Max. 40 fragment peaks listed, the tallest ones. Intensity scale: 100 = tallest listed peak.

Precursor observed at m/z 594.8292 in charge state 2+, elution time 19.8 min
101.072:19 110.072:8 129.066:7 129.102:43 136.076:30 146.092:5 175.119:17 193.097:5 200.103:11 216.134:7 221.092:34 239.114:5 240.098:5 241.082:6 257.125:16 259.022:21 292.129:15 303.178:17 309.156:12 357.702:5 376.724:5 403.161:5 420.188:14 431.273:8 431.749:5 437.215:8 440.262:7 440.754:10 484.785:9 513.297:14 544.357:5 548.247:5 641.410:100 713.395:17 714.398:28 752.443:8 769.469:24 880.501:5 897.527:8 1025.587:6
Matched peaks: 175.119 y1+; 303.178 y3+; 431.273 y4+; 544.357 y5+; 641.410 y6+; 769.469 y7+; 897.527 y8+; 484.785 y9++; 1025.587 y10+; 513.297 y10++; 221.092 b2+; 292.129 b3+; 420.188 b4+; 548.247 b5+; 752.443 y7-NH3+; 376.724 y7-NH3++; 880.501 y8-NH3+; 440.754 y8-NH3++; 403.161 b4-NH3+; 193.097 a2+; 129.066 internal-GA; 200.103 internal-AQ; 257.125 internal-QQ; 101.072 immonium Q; 136.076 immonium Y
Plausible peptides:
- YGAQQPLKGAR | confident
Mods: none | Calculated monoisotopic mass: 1187.6411 Da | Error: +2.3 ppm | Matched intensity: 69% | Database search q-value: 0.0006

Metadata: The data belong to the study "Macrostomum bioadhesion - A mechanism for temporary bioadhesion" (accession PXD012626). This one is from Macrostomum lignano. The sample: strain: DV1. The protease here was trypsin. Fragmentation: HCD; instrument: Q Exactive.